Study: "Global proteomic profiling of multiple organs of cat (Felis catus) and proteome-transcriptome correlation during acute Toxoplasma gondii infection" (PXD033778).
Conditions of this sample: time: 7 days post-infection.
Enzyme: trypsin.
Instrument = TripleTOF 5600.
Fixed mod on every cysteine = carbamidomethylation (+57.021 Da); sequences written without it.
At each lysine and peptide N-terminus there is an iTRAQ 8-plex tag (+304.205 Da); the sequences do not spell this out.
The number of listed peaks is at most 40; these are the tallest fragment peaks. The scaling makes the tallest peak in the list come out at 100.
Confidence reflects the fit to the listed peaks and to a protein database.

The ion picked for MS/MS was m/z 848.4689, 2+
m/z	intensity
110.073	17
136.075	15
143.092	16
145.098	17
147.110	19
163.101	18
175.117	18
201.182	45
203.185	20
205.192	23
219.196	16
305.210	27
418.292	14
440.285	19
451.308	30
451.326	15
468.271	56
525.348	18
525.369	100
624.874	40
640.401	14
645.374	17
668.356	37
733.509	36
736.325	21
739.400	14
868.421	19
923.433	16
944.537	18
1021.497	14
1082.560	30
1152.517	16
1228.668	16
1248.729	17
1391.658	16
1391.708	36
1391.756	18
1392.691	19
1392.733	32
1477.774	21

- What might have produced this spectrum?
  1. YAEAETLYK (high)

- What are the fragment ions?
  136.08 = imm Y, 305.21 = cleaved tag, 440.29 = a1, 451.33 = y1, 468.27 = b1, 668.36 = b3, 739.40 = b4, 868.42 = b5, 1082.56 = b7, 1228.67 = y8

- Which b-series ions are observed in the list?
  b1, b3, b4, b5 and b7.